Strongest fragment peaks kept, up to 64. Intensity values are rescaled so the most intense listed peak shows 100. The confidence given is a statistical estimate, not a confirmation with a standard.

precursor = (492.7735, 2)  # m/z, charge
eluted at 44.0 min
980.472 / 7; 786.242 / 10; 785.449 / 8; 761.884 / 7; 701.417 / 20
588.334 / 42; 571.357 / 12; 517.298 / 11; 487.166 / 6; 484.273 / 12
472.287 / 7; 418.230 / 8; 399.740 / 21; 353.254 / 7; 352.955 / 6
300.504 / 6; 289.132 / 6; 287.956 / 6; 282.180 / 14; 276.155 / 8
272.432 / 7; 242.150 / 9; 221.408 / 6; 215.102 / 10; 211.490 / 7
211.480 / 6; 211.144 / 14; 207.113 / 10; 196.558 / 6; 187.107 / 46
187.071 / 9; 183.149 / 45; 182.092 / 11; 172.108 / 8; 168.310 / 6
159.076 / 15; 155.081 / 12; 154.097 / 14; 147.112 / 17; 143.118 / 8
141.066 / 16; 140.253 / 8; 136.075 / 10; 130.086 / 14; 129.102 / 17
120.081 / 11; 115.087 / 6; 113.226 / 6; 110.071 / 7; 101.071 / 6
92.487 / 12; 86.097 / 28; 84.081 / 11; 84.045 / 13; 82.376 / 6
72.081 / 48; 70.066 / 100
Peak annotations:
| m/z | ion |
|---|---|
| 70.07 | immonium P |
| 72.08 | immonium V |
| 84.05 | immonium E-H2O |
| 84.08 | immonium K-NH3 |
| 86.10 | immonium L/I |
| 129.10 | y1-H2O |
| 130.09 | y1-NH3 |
| 147.11 | y1 |
| 159.08 | a2 |
| 183.15 | PL-CO internal |
| 187.07 | b2 |
| 211.14 | PL internal |
| 242.15 | AVA internal |
| 276.16 | y2 |
| 282.18 | PLA internal |
| 399.74 | y8++ |
| 418.23 | y4 |
| 517.30 | y5 |
| 588.33 | y6 |
| 701.42 | y7 |
Suggested sequence: ADPLAVAAEK
Estimated probability: 99%
Other contenders: none in contention
Mods: none
Chemical formula: C43H73N11O15
Theoretical neutral mass: 983.5288 Da
Intensity explained: 57%
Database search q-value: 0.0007
Species: Sparus aurata
Precursor neutral mass: 983.532 Da
Order not shown by the fragments: A1-D2

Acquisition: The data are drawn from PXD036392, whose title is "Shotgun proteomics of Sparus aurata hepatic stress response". Species of origin: Sparus aurata. Sample conditions: material: liver; trial: overcrowding; time: 54 days. Peptides were generated by digestion with trypsin. The mass spectrometer used for acquisition was Q Exactive.